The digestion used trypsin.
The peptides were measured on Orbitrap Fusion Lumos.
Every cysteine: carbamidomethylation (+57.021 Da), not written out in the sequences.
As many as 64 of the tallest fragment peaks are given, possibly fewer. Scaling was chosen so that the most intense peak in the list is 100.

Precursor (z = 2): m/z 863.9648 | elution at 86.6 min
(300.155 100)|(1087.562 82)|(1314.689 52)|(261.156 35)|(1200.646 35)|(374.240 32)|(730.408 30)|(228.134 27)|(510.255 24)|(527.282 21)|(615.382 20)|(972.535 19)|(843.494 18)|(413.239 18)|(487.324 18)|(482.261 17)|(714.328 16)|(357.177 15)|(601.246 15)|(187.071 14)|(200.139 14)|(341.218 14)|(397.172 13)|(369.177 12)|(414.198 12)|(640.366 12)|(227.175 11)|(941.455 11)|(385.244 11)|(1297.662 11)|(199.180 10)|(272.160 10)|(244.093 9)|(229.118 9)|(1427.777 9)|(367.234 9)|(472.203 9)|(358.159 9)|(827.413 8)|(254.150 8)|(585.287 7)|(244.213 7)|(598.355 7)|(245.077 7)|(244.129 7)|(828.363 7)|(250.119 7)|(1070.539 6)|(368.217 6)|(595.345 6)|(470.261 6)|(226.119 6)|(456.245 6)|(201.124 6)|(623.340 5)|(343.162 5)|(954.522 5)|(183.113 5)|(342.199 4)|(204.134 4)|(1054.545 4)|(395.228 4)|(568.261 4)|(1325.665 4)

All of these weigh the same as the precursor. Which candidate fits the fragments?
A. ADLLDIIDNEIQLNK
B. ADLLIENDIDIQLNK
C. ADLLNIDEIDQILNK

ADLLNIDEIDQILNK, choice C. Matching the b and y ions to the spectrum gives 8 for A, 10 for B and 16 for C.

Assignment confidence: high
Explained peaks:
187.071: b_2+
199.180: int. LL-CO
200.139: int. LN-CO
201.124: int. DL-CO
227.175: int. LL
228.134: int. LN
229.118: int. DL
244.093: int. DQ
244.129: y_2-NH3+
245.077: int. DE
261.156: y_2+
272.160: a_3+
300.155: b_3+
341.218: int. LLN
343.162: int. NID
357.177: int. IDQ
358.159: int. IDE
374.240: y_3+
385.244: a_4+
395.228: b_4-H2O+
413.239: b_4+
456.245: int. DLLN
470.261: int. IDQI
472.203: int. NIDE
487.324: y_4+
510.255: b_5-NH3+
527.282: b_5+
598.355: y_5-NH3+
615.382: y_5+
623.340: b_6-NH3+
640.366: b_6+
730.408: y_6+
843.494: y_7+
954.522: y_8-H2O+
972.535: y_8+
1070.539: y_9-NH3+
1087.562: y_9+
1200.646: y_10+
1297.662: y_11-NH3+
1314.689: y_11+
1427.777: y_12+